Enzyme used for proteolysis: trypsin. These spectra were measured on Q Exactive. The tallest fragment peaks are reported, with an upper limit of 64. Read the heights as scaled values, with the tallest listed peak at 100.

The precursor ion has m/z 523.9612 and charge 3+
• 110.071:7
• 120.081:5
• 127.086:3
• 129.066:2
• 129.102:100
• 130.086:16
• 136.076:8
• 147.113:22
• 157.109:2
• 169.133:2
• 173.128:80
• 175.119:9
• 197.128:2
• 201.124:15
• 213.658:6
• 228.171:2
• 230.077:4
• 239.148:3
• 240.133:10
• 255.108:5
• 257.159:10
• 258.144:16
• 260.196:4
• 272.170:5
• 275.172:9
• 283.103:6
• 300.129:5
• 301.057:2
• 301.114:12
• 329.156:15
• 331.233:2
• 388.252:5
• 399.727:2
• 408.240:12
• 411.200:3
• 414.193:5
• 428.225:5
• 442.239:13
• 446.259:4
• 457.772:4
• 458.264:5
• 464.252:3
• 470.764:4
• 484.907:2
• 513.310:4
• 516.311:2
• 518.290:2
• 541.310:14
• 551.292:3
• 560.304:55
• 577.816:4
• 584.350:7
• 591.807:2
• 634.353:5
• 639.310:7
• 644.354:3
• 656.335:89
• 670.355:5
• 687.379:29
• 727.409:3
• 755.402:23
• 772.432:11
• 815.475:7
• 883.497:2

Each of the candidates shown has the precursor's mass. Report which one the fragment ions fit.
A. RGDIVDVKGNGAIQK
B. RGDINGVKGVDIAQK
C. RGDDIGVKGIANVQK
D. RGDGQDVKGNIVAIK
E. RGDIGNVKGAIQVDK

A fits best.

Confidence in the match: 99%
Matched peaks: 129.066 (int GA); 129.102 (y1-H2O+); 130.086 (y1-NH3+); 147.113 (y1+); 228.171 (int VK); 257.159 (y2-H2O+); 258.144 (y2-NH3+); 275.172 (y2+); 300.129 (int GNGA); 329.156 (b3+); 388.252 (y3+); 399.727 (y8-NH3++); 408.240 (y8++); 442.239 (b4+); 457.772 (y9++); 470.764 (b9++); 513.310 (a5+); 516.311 (y5+); 518.290 (parent-NH3+++); 541.310 (b5+); 591.807 (b12++); 639.310 (b6-NH3+); 656.335 (b6+); 670.355 (y7-NH3+); 687.379 (y7+); 727.409 (a7+); 755.402 (b7+); 815.475 (y8+); 883.497 (b8+)